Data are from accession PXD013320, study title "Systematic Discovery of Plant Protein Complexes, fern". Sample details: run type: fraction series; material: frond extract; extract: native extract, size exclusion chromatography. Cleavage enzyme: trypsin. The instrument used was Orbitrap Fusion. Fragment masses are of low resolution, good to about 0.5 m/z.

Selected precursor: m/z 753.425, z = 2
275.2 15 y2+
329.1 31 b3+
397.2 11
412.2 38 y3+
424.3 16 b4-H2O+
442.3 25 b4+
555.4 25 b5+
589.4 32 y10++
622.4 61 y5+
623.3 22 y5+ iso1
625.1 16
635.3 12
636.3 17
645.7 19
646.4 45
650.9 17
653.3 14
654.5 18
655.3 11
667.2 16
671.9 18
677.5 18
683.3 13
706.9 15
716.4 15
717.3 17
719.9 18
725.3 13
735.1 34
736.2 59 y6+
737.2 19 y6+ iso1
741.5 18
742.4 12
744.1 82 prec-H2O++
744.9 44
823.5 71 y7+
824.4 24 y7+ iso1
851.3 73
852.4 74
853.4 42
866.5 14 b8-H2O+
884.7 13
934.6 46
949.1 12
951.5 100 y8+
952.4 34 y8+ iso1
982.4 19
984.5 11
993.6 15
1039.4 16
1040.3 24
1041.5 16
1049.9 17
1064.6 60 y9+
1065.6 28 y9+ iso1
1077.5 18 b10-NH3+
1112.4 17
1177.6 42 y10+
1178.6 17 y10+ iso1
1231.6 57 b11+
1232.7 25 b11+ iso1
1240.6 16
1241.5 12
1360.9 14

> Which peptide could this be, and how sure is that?
SQLLLQSNPIHQK
Confidence: 99%
Runners-up: none close

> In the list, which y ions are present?
y2, y3, y5, y6, y7, y8, y9 and y10.